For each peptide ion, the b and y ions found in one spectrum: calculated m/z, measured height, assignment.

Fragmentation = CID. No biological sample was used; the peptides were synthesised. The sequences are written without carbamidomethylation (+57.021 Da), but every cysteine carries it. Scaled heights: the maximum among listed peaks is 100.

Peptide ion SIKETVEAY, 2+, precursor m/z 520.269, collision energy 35
182.081	51	y1
201.123	11	b2
253.118	28	y2
329.218	4	b3
382.161	16	y3
394.213	3	b7++
429.732	29	b8++
458.261	7	b4
481.229	11	y4
559.309	11	b5
582.277	3	y5
658.377	42	b6
711.320	9	y6
787.420	56	b7
839.415	40	y7
858.457	100	b8

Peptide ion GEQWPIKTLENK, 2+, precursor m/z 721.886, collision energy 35
261.156	9	y2
315.130	16	b3
390.198	2	y3
471.785	2	y8++
501.209	17	b4
503.282	4	y4
564.824	10	y9++
598.262	2	b5
604.330	10	y5
628.854	16	y10++
648.833	1	b11++
693.375	7	y11++
711.346	3	b6
732.425	8	y6
845.509	4	y7
940.489	3	b8
942.562	100	y8
1053.573	6	b9
1128.641	14	y9
1182.615	19	b10
1296.658	5	b11

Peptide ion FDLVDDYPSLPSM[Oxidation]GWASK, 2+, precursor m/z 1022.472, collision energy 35
376.187	2	b3
475.255	3	b4
491.261	2	y4
548.283	3	y5
588.790	2	y11++
590.282	3	b5
695.318	2	y6
705.309	5	b6
782.350	2	y7
834.882	2	y15++
868.372	31	b7
879.403	100	y8
891.424	4	y16++
965.425	3	b8
992.487	7	y9
1052.457	2	b9
1079.519	6	y10
1165.541	39	b10
1176.572	94	y11
1339.635	13	y12
1454.662	6	y13
1496.661	1	b13
1569.689	10	y14
1739.762	2	b15

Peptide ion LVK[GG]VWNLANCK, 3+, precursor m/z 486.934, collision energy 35
147.113	2	y1
211.097	1	y3++
213.160	28	b2
228.152	8	b3++
246.615	29	y4++
303.157	10	y5++
307.143	11	y2
360.179	12	y6++
370.726	11	b5++
421.186	34	y3
427.748	27	b6++
453.219	19	y7++
455.298	6	b3
492.223	30	y4
502.753	9	y8++
519.808	11	b8++
554.366	9	b4
605.308	96	y5
623.822	100	y9++
673.356	10	y10++
719.350	9	y6
740.445	13	b5
854.488	11	b6
905.430	2	y7

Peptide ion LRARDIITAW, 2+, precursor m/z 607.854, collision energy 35
205.097	34	y1
270.192	25	b2
276.134	20	y2
306.682	100	b5++
341.230	10	b3
363.224	20	b6++
377.182	14	y3
419.767	24	b7++
437.743	3	y7++
470.290	37	b8++
473.261	2	y8++
490.266	3	y4
497.331	25	b4
505.809	80	b9++
551.312	10	y9++
612.358	15	b5
725.442	3	b6
838.526	3	b7
874.478	3	y7
939.573	3	b8
945.515	25	y8
1010.611	10	b9

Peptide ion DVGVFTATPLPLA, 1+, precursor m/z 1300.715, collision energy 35
510.329	24	y5
518.261	3	b5
611.376	20	y6
619.309	2	b6
682.413	2	y7
690.346	3	b7
783.461	6	y8
791.393	30	b8
888.446	1	b9
930.529	9	y9
1001.530	39	b10
1086.619	6	y11
1098.583	17	b11
1185.688	2	y12
1211.667	100	b12

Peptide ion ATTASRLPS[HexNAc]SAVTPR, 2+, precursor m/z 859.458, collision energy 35
272.172	14	y2
345.177	2	b4
351.201	3	b7++
373.219	10	y3
399.727	5	b8++
432.209	2	b5
472.288	7	y4
509.264	2	y8++
543.325	16	y5
544.783	4	b9++
565.806	3	y9++
588.310	59	b6
623.817	2	b11++
630.357	9	y6
643.857	5	y10++
673.352	14	b12++
687.373	15	y11++
701.394	26	b7
722.891	15	y12++
723.875	9	b13++
772.402	4	b14++
773.415	12	y13++
798.447	10	b8
823.939	13	y14++
920.468	3	y7
1017.521	99	y8
1130.605	100	y9
1175.590	5	b10
1246.627	8	b11
1286.706	2	y10
1345.696	18	b12
1446.743	31	b13
1543.796	8	b14

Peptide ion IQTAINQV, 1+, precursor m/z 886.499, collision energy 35
343.198	6	b3
360.188	17	y3
414.235	19	b4
473.272	16	y4
527.319	49	b5
544.309	13	y5
641.362	35	b6
645.357	57	y6
769.420	100	b7
773.415	3	y7

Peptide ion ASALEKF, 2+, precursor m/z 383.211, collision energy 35
159.076	30	b2
166.086	28	y1
230.114	7	b3
294.181	7	y2
300.671	3	b6++
304.176	14	y5++
343.198	15	b4
347.692	6	y6++
423.224	38	y3
472.240	15	b5
536.308	47	y4
600.335	30	b6
607.345	100	y5
694.377	10	y6

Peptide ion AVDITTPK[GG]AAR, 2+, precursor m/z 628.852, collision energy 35
246.156	3	y2
286.140	31	b3
317.193	5	y3
328.696	5	y5++
379.219	2	y6++
399.224	12	b4
429.743	5	y7++
470.759	2	b8++
486.285	11	y8++
500.271	19	b5
541.796	1	b10++
543.799	54	y9++
559.331	3	y4
593.333	5	y10++
601.319	20	b6
656.384	100	y5
757.432	61	y6
858.479	88	y7
940.510	3	b8
971.563	8	y8
1011.547	3	b9
1082.584	3	b10
1086.590	10	y9